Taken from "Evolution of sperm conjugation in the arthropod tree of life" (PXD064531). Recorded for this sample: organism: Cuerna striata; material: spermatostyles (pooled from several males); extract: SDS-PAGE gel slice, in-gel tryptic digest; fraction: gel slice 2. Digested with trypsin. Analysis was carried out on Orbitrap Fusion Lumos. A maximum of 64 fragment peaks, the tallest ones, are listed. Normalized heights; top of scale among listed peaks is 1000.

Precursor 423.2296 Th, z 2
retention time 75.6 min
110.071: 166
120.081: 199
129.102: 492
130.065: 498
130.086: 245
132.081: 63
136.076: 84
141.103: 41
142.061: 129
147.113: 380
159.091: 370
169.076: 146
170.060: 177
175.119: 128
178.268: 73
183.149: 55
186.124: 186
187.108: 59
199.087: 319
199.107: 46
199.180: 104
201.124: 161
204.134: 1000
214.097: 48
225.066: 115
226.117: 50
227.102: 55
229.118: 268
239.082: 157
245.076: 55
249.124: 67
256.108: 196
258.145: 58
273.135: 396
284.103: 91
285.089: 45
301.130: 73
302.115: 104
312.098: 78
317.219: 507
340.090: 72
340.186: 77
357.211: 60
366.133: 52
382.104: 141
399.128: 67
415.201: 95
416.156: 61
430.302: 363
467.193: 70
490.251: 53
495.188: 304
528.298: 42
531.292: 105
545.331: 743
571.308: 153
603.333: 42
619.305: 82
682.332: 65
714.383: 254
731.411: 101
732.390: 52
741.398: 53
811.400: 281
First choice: NWDLLGK
Reliability: high, 99%
PTMs: none | Calculated mass: 844.4443 Da | Precursor error: +0.4 ppm | Intensity explained: 56% | From protein: Peptidase M13 N-terminal domain-containing protein (g.31834, A0A1B6GFT8) | Precursor neutral mass: 844.445 Da | Order not shown by the fragments: none
Peak labels:
110.071: 166 <n/a>
120.081: 199 <n/a>
129.102: 492 <y1-H2O>
130.065: 498 <n/a>
130.086: 245 <y1-NH3>
132.081: 63 <n/a>
136.076: 84 <n/a>
141.103: 41 <n/a>
142.061: 129 <n/a>
147.113: 380 <y1>
159.091: 370 <imm W>
169.076: 146 <n/a>
170.060: 177 <n/a>
175.119: 128 <n/a>
178.268: 73 <n/a>
183.149: 55 <n/a>
186.124: 186 <y2-H2O>
187.108: 59 <y2-NH3>
199.087: 319 <n/a>
199.107: 46 <n/a>
199.180: 104 <n/a>
201.124: 161 <int(DL-CO)>
204.134: 1000 <y2>
214.097: 48 <n/a>
225.066: 115 <n/a>
226.117: 50 <n/a>
227.102: 55 <n/a>
229.118: 268 <int(DL)>
239.082: 157 <n/a>
245.076: 55 <n/a>
249.124: 67 <n/a>
256.108: 196 <n/a>
258.145: 58 <n/a>
273.135: 396 <a2>
284.103: 91 <b2-NH3>
285.089: 45 <n/a>
301.130: 73 <b2>
302.115: 104 <int(WD)>
312.098: 78 <n/a>
317.219: 507 <y3>
340.090: 72 <n/a>
340.186: 77 <n/a>
357.211: 60 <n/a>
366.133: 52 <n/a>
382.104: 141 <n/a>
399.128: 67 <b3-NH3>
415.201: 95 <int(WDL)>
416.156: 61 <b3>
430.302: 363 <y4>
467.193: 70 <n/a>
490.251: 53 <n/a>
495.188: 304 <n/a>
528.298: 42 <y5-NH3>
531.292: 105 <n/a>
545.331: 743 <y5>
571.308: 153 <n/a>
603.333: 42 <n/a>
619.305: 82 <n/a>
682.332: 65 <n/a>
714.383: 254 <y6-NH3>
731.411: 101 <y6>
732.390: 52 <n/a>
741.398: 53 <n/a>
811.400: 281 <n/a>